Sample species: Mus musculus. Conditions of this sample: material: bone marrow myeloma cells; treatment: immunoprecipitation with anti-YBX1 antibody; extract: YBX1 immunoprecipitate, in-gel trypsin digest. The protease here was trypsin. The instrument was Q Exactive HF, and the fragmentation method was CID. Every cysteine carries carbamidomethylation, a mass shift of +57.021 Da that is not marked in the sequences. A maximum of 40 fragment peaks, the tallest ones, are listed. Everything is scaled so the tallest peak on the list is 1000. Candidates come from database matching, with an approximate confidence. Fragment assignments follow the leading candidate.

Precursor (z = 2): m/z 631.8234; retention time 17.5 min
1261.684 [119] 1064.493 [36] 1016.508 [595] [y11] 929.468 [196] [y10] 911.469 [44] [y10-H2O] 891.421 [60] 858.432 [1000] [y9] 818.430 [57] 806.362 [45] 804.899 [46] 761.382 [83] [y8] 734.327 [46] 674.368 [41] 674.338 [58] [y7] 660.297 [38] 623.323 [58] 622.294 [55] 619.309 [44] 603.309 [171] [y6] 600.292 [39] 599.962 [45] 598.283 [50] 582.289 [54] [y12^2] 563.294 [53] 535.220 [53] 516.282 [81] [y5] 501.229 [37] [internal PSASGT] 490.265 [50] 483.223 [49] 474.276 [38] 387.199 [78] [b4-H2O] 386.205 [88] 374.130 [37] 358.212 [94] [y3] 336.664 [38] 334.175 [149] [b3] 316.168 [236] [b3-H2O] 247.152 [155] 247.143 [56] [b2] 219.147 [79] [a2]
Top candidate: VFSAPSASGTPNK, 99%
Modified residues: none | Monoisotopic mass: 1261.6303 Da | Error: +1.6 ppm | Matched intensity: 69% | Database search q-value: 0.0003 | Protein's organism: Mus musculus